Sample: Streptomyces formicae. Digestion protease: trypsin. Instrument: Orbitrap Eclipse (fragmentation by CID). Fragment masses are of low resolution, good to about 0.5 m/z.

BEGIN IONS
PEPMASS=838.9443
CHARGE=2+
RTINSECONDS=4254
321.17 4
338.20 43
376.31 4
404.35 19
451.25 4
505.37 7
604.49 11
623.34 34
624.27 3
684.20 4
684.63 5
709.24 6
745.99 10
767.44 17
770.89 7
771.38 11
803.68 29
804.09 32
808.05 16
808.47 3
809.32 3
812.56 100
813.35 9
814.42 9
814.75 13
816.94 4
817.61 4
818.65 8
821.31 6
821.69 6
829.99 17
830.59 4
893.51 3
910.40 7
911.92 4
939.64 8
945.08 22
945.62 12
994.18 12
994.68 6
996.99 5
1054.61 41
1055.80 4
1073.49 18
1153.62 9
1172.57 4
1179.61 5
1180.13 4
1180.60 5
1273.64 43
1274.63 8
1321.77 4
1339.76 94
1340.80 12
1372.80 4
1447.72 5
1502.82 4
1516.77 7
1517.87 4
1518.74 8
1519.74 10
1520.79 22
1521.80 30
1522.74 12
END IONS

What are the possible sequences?
(tmtpro)-VTVYATDVADYR
Assignment confidence: high, 99%
Could also be: none in contention

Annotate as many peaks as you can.
338.20 = y2, 623.34 = y5, 910.40 = y8, 1073.49 = y9, 1172.57 = y10, 1273.64 = y11, 404.35 = b1, 505.37 = b2, 604.49 = b3, 767.44 = b4, 939.64 = b6, 1054.61 = b7, 1153.62 = b8, 1339.76 = b10, 1502.82 = b11, 321.17 = y2-NH3, 893.51 = y8-NH3, 1321.77 = b10-H2O, 376.31 = a1, 829.99 = prec-H2O 2+, 624.27 = y5 isotope, 1055.80 = b7 isotope, 1274.63 = y11 isotope, 1340.80 = b10 isotope

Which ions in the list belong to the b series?
b1, b2, b3, b4, b6, b7, b8, b10 and b11.

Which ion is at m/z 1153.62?
Ion b8 is the peak at m/z 1153.62: the first 8 residues (VTVYATDV), charge 1+.

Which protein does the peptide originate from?
Bona fide RidA/YjgF/TdcF/RutC subgroup (KY5_6126, A0A291QI40), residues 76 to 87.